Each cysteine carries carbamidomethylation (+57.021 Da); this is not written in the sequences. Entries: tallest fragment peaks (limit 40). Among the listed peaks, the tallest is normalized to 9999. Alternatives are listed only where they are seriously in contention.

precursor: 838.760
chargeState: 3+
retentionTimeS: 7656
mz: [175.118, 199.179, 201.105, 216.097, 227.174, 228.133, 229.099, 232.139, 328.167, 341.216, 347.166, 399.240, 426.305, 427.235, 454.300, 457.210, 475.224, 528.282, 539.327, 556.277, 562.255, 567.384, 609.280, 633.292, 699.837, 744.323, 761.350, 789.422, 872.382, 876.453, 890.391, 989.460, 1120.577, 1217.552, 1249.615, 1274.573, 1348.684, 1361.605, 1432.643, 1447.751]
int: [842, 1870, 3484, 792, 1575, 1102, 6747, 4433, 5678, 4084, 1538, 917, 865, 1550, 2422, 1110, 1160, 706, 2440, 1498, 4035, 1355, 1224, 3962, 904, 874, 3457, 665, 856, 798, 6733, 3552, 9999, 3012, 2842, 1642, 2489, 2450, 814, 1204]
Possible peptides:
* LLNLLSQAQTASGPMVEQASQDGR: 0.99
Mods: none; Formula: C104H176N32O38S; Calculated mass: 2513.2544 Da; Protein's organism: Sparus aurata; Measured neutral mass: 2513.258 Da
Peaks accounted for:
175.118: y1+
232.139: y2+
347.166: y3+
475.224: y4+
562.255: y5+
633.292: y6+
761.350: y7+
890.391: y8+
989.460: y9+
1217.552: y11+
609.280: y11++
1274.573: y12+
1361.605: y13+
1432.643: y14+
227.174: b2+
341.216: b3+
454.300: b4+
567.384: b5+
457.210: y4-H2O+
744.323: y7-NH3+
872.382: y8-H2O+
199.179: a2+
426.305: a4+
201.105: internal PM-CO
216.097: internal SQ
228.133: internal LN
229.099: internal PM
328.167: internal PMV

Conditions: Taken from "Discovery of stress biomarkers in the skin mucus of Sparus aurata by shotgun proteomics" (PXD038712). organism=Sparus aurata. Gilthead seabream were exposed to mild and more intense levels of different stressors (overcrowding, repeated net-handling, hypoxia) in triplicate tanks, with four fish per tank sampled. Skin mucus proteomes were profiled by shotgun proteomics to find minimally invasive stress biomarkers and stress-related pathway changes. Sample conditions: material: skin mucus; treatment: hypoxia. The digesting enzyme was trypsin. For these measurements the instrument was Q Exactive.